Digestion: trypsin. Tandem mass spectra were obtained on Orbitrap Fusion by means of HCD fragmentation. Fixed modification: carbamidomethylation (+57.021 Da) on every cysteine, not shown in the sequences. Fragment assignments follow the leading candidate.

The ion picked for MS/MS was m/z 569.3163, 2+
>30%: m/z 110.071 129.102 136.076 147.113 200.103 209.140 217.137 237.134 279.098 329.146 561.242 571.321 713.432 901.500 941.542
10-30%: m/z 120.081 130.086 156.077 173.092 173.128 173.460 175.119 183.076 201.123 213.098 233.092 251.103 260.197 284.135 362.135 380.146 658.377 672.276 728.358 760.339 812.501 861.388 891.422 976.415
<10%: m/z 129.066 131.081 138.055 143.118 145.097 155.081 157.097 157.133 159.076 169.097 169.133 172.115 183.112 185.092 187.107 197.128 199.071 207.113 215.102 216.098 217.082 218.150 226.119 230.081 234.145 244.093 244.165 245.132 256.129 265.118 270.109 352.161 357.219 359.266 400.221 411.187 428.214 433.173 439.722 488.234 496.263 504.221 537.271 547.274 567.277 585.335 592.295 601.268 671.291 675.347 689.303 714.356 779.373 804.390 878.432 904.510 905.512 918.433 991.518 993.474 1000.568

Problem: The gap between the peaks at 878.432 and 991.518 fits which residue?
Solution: Measured gap 113.086 versus residue mass 113.084: a match to leucine or isoleucine (L/I).

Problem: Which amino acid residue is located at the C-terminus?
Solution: Lysine [K].

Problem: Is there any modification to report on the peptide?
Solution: The answer is no.

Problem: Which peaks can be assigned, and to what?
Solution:
- y(1) +K, 147.113
- y(2) +L, 260.197
- y(3) +V, 359.266
- y(6) +PSD, 658.377
- y(8) +DK, 901.500
- y(9) +V, 1000.568
- b(2) +HV, 237.134
- b(3) +D, 352.161
- b(7), 779.373
- b(8) +V, 878.432
- b(8)++, 439.722
- b(9) +L, 991.518
- b(9)++, 496.263
- y(1)-H2O, 129.102
- y(1)-NH3, 130.086
- a(2), 209.140
- int. DKPS, 428.214
- Imm-H, 110.071

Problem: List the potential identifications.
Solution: HVDKPSDVLK, probability 99%

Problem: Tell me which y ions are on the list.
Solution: y1, y2, y3, y6, y8 and y9.

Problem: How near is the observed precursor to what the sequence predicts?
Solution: Computed m/z 569.3168, giving -0.8 ppm error.

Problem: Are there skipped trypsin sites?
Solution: None present.